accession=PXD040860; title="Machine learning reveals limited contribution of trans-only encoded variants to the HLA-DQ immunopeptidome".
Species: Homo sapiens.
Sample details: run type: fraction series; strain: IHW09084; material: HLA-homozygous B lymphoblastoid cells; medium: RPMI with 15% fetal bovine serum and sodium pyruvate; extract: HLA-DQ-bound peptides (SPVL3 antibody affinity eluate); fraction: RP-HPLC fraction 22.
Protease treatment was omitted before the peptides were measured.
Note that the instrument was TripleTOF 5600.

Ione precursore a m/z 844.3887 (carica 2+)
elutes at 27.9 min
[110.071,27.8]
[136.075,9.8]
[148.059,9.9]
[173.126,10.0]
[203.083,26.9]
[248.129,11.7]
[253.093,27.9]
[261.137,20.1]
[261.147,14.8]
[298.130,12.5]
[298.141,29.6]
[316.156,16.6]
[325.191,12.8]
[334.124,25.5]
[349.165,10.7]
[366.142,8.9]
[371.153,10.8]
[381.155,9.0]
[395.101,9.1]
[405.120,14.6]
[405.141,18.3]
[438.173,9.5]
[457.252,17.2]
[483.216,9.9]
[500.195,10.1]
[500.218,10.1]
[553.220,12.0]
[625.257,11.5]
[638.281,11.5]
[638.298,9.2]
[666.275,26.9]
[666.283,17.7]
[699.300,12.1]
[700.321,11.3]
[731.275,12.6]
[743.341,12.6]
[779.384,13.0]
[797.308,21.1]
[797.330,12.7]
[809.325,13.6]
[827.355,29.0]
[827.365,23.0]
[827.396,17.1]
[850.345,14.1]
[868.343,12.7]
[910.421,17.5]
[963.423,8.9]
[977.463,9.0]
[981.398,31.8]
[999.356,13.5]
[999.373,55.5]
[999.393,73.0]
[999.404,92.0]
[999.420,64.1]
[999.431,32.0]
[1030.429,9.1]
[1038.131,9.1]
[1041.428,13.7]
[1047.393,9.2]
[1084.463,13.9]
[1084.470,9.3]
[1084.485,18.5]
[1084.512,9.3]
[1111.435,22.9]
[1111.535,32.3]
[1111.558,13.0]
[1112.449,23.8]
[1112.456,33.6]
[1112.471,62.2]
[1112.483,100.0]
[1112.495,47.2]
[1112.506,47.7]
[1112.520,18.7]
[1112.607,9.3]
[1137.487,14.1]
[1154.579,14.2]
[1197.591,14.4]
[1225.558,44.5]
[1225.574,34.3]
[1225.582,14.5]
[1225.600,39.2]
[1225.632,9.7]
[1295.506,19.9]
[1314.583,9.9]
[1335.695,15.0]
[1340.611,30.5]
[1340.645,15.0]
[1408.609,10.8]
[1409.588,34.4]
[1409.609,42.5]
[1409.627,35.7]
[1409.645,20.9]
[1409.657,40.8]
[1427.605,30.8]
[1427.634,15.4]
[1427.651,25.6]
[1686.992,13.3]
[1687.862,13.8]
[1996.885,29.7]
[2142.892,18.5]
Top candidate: AMMIHDQGDLIDSIE
Probability correct: 0.99
Elemental formula: C70H114N18O26S2 | Precursor error: +2.1 ppm | Bonds covered: 10 of 14 | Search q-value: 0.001 | From protein: Syntaxin-12 (STX12, Q86Y82) | Organism: Homo sapiens | Measured neutral mass: 1686.763 Da | Order not shown by the fragments: A1-M2, I4-D6, G8-D9
Ions assigned:
  1112.483 b10
  999.404 b9
  1409.627 b13-H2O
  1225.574 b11
  981.398 b9-H2O
  1340.611 b12
  827.355 b7
  110.071 immonium H
  203.083 b2
  334.124 b3
  1427.634 b13
  261.147 y2
  743.341 y13^2
  699.300 b6
  500.195 b9^2
  148.059 y1
  438.173 int(HDQG)
  381.155 int(HDQ)